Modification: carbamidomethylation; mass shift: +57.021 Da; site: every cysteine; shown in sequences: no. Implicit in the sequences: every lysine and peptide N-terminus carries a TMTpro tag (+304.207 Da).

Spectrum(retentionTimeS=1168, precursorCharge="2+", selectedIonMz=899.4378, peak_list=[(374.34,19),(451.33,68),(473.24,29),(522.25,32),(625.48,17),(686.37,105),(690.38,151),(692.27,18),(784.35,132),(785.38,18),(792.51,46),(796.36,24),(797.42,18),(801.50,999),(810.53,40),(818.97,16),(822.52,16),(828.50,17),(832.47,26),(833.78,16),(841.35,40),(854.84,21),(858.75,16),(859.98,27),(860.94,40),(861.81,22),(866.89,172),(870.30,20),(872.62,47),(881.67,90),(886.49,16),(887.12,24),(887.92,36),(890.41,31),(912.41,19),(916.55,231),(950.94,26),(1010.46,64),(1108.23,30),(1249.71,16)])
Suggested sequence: S[+79.9663]VSGS[+79.9663]PEPAAK
Est. probability: 80%
Close rivals: S[+79.9663]VS[+79.9663]GSPEPAAK, 10%; SVS[+79.9663]GS[+79.9663]PEPAAK, 10%
Protein: Serine/arginine repetitive matrix protein 1 (Srrm1, Q52KI8)
Measured neutral mass: 1796.861 Da
Ions assigned for the leading candidate: y5-H2O+ at 801.50, y6+ at 916.55, y4+ at 690.38, b5-H3PO4+ at 784.35, y1+ at 451.33, b7-H3PO4+ at 1010.46, y2+ at 522.25, parent-H2O++ at 890.41, b7+ at 1108.23, b2-H3PO4+ at 473.24, b5-H3PO4+ isotope at 785.38

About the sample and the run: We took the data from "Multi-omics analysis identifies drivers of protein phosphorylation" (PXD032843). The sample originates from Mus musculus. Experimental condition: strain: Collaborative Cross strains (mixed in multiplex); material: kidney; treatment: fasted 6 hours; extract: Fe-NTA phosphopeptide enrichment; multiplexed samples: male and female mice of 58 Collaborative Cross strains plus pooled reference. Proteolysis was carried out with trypsin. These are CID spectra. Fragment m/z values are accurate only to about 0.5.